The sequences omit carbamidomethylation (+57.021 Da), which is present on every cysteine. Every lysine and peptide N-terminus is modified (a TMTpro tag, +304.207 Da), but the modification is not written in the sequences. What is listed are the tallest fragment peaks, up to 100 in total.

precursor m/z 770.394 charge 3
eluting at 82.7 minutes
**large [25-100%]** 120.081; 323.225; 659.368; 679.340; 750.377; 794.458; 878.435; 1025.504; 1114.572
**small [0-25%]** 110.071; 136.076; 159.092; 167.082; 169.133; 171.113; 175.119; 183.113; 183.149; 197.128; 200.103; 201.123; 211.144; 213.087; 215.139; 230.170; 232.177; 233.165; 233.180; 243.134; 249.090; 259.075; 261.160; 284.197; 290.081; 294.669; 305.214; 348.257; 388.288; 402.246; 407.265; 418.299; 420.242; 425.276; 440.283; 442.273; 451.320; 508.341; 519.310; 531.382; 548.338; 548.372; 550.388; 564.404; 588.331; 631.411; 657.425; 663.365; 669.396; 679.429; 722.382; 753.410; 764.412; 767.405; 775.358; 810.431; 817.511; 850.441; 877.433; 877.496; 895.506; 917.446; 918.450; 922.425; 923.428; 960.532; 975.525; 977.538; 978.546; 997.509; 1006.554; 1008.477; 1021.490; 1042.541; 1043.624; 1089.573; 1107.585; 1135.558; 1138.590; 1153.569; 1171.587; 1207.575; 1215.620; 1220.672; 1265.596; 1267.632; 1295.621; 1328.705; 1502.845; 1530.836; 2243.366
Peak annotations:
564.404	y2
679.429	y3
794.458	y4
895.506	y5
1042.541	y6
1171.587	y7
420.242	b1
519.310	b2
679.340	b3
750.377	b4
878.435	b5
1025.504	b6
1138.590	b7
1267.632	b8
877.496	y5-H2O
978.546	y6-CH4SO
1107.585	y7-CH4SO
1153.569	y7-H2O
1220.672	y8-CH4SO
1008.477	b6-NH3
722.382	a4
850.441	a5
997.509	a6
200.103	internal-AQ
215.139	internal-LE-CO
233.165	internal-FL-CO
243.134	internal-LE
249.090	internal-M(+15.99)T
261.160	internal-FL
548.338	internal-DK
663.365	internal-DDK
764.412	internal-TDDK
120.081	imm. F
305.214	intact tag
First choice: DVCAQFLEM(+15.99)TDDKL 99%
Chemical formula: C87[13C]14H163N19[15N]4O33S2
Calculated mass: 2308.1576 Da
Explained intensity: 54%
Bonds covered: 12 of 13
Order not shown by the fragments: K13-L14

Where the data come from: The sample under study is from Rattus norvegicus. Recorded for this sample: material: hippocampus; time: young adult (8 weeks old at start); tmt mix: ethanol gavage and water gavage rats; fraction: 18. The peptides result from digestion with trypsin. Measured on Q Exactive HF.